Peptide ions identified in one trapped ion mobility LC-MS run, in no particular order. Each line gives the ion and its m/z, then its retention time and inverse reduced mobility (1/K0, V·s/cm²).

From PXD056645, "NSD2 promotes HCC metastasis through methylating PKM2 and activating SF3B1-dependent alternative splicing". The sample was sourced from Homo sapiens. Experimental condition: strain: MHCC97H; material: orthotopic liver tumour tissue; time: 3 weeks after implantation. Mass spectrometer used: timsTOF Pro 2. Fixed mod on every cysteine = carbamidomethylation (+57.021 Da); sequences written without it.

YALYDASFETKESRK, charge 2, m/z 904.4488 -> 1/K0 1.155, RT 25.0 min
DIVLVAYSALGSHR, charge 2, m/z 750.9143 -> 1/K0 1.077, RT 47.7 min
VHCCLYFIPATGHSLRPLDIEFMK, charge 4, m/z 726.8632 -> 1/K0 0.944, RT 49.8 min
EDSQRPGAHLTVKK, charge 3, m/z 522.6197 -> 1/K0 0.857, RT 8.8 min
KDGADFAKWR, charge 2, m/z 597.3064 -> 1/K0 0.904, RT 20.1 min
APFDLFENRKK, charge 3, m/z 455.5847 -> 1/K0 0.779, RT 30.5 min
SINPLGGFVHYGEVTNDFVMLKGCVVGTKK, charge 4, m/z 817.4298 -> 1/K0 0.975, RT 51.7 min
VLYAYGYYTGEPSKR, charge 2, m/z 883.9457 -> 1/K0 1.158, RT 29.5 min
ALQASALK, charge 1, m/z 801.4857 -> 1/K0 1.311, RT 15.2 min
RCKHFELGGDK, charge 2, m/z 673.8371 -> 1/K0 0.960, RT 9.1 min
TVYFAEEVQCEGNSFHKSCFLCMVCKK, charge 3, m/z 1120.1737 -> 1/K0 1.157, RT 42.3 min
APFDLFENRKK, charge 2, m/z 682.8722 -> 1/K0 0.983, RT 30.4 min
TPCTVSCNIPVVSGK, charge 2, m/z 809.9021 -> 1/K0 1.015, RT 29.8 min
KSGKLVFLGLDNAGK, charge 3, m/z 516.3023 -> 1/K0 0.814, RT 31.8 min
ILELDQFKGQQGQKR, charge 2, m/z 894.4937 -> 1/K0 1.151, RT 25.4 min
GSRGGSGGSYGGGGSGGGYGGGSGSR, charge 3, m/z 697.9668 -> 1/K0 0.888, RT 8.3 min
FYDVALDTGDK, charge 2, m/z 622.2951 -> 1/K0 0.918, RT 32.1 min
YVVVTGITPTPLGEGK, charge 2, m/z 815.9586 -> 1/K0 1.068, RT 42.6 min
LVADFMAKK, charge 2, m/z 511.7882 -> 1/K0 0.843, RT 25.4 min
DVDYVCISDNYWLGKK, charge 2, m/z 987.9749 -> 1/K0 1.196, RT 46.0 min
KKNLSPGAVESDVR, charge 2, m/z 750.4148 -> 1/K0 1.020, RT 13.2 min
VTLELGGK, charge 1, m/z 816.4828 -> 1/K0 1.313, RT 24.7 min
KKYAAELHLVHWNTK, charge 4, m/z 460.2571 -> 1/K0 0.814, RT 22.7 min
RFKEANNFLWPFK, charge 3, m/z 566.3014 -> 1/K0 0.849, RT 44.3 min
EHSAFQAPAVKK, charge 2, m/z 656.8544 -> 1/K0 0.969, RT 13.8 min
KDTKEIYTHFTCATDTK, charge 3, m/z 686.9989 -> 1/K0 0.861, RT 21.2 min
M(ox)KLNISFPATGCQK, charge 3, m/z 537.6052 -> 1/K0 0.863, RT 31.6 min
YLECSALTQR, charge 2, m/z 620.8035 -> 1/K0 0.920, RT 22.9 min
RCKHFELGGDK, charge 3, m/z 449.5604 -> 1/K0 0.764, RT 9.0 min
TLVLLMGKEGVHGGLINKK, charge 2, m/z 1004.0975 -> 1/K0 1.270, RT 33.8 min
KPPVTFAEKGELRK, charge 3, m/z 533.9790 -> 1/K0 0.837, RT 15.1 min